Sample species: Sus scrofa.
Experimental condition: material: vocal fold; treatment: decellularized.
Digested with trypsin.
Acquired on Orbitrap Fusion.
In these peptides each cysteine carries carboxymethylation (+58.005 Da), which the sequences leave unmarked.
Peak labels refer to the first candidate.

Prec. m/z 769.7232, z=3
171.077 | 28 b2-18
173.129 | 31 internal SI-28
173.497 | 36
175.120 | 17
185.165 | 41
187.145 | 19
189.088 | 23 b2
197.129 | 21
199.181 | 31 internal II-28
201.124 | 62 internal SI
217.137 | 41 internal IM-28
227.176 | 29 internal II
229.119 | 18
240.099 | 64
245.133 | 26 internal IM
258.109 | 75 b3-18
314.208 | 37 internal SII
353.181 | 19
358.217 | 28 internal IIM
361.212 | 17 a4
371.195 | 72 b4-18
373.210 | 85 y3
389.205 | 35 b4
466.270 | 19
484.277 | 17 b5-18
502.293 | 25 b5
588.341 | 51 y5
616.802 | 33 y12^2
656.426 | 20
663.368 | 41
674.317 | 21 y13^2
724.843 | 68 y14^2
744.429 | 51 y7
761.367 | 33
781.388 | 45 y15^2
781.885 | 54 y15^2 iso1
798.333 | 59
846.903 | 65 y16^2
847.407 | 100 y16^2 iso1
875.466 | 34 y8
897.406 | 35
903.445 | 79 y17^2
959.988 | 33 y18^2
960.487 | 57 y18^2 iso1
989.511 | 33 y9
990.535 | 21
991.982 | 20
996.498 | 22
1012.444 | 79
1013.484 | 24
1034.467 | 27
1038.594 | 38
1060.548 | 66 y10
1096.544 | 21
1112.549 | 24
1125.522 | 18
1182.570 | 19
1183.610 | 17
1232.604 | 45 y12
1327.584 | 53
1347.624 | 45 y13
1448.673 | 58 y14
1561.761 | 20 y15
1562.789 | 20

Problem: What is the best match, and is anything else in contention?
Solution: STSIIIMLTDGDANMGVSKPEK
How sure: near certain, 99%

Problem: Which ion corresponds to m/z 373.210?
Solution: Assignment for m/z 373.210: y3, i.e. the last 3 residues (PEK), charge 1+.

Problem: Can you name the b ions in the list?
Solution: b2, b4 and b5.